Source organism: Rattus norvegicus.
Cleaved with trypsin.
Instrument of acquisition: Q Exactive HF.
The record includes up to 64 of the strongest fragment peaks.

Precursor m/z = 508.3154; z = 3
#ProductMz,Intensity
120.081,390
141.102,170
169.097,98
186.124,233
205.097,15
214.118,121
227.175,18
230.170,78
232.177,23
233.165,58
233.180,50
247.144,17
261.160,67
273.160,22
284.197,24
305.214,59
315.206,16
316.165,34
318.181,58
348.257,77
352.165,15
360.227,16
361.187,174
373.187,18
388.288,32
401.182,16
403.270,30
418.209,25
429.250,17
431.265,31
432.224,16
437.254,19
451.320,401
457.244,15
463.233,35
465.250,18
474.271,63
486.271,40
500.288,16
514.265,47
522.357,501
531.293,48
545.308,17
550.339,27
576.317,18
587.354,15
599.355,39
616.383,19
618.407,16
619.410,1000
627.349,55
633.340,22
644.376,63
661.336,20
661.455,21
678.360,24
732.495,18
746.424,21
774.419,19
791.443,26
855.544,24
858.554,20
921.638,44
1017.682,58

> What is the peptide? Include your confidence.
#1 NVFLLGFIPAK[+304.2071]: high, 99%

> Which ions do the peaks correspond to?
451.320 y1, 522.357 y2, 619.410 y3, 732.495 y4, 214.118 b2, 361.187 b3, 474.271 b4, 587.354 b5, 644.376 b6, 791.443 b7, 457.244 b4-NH3, 627.349 b6-NH3, 774.419 b7-NH3, 186.124 a2, 616.383 a6, 141.102 int. PA-CO, 169.097 int. PA, 205.097 int. GF, 227.175 int. LL, 233.165 int. FL-CO, 247.144 int. VF, 261.160 int. FL, 284.197 int. LLG, 318.181 int. LGF, 360.227 int. VFL, 429.250 int. FIPA, 431.265 int. FLLG, 120.081 F immonium, 305.214 intact tag

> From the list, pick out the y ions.
y1, y2, y3 and y4.

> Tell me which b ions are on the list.
b2, b3, b4, b5, b6 and b7.